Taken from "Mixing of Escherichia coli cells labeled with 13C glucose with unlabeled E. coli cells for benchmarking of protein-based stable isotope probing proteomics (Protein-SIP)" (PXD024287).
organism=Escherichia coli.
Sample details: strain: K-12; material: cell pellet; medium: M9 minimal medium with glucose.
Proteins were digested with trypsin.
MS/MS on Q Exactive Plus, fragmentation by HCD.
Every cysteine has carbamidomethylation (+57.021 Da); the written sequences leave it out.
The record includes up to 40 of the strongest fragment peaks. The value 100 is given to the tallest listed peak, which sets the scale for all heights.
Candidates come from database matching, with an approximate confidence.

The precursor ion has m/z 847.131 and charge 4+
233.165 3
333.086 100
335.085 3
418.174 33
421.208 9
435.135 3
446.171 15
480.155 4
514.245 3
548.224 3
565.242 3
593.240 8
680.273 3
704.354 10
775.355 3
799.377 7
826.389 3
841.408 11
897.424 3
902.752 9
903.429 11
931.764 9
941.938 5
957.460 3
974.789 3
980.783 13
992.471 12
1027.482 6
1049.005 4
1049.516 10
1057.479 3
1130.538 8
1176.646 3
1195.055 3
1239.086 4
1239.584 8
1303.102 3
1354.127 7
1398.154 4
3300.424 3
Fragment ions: 704.35 y6, 841.41 y7 +H, 421.21 y7²⁺, 1027.48 y9 +AD, 514.25 y9²⁺, 799.38 y14²⁺, 941.94 y17²⁺ +GLD, 992.47 y18²⁺ +T, 1049.01 y19²⁺ +L, 1130.54 y20²⁺ +Y, 1195.06 y21²⁺ +E, 1303.10 y23²⁺ +ES, 902.75 y24³⁺ +T, 931.76 y25³⁺ +S, 980.78 y26³⁺ +F, 333.09 b3 +CGD, 446.17 b4 +I, 593.24 b5 +F, 680.27 b6 +S, 418.17 a4, 565.24 a5
Possible peptides:
  CGDIFSTESEYLTGLDREIGDADHGLNMNR | 0.90
Mods: only the fixed ones | Molecular formula: C140H217N41O53S2 | Monoisotopic mass: 3384.4987 Da | Bonds covered: 14 of 29 | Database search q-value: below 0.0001 | Taxon: Escherichia coli | Neutral mass: 3384.495 Da